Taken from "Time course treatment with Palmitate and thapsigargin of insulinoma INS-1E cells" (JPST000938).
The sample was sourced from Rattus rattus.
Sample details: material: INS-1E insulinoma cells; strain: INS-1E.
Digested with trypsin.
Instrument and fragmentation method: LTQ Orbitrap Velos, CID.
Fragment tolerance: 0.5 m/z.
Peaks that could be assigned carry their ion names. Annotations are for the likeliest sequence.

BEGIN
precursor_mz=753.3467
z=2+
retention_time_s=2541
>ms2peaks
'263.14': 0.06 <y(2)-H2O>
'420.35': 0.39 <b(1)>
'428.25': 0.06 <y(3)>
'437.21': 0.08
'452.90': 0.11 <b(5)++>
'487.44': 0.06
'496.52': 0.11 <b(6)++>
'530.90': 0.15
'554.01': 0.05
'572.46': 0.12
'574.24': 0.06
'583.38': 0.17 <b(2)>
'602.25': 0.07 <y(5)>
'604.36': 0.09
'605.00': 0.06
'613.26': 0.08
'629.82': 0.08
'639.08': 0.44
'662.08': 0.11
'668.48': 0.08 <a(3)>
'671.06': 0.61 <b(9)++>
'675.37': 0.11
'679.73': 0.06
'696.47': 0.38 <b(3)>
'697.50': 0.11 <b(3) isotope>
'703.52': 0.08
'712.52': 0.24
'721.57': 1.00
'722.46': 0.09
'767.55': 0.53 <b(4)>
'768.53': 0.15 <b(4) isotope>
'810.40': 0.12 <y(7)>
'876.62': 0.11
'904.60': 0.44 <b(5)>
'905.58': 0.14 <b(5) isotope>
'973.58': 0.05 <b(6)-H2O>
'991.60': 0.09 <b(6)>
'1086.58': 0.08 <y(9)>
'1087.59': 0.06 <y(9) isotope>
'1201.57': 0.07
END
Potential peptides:
1. [iTRAQ8plex]-DYLAHSSM[Oxidation]DF	0.99
PTMs: an iTRAQ 8-plex tag on the N-terminus and oxidation on M8; Formula: C59[13C]7H96N15[15N]O22S; Theoretical neutral mass: 1504.6811 Da; Precursor error: -1.5 ppm; Cleavages seen: 8 of 9; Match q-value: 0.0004; Neutral mass: 1504.679 Da; Stretches of unproven order: M8-D9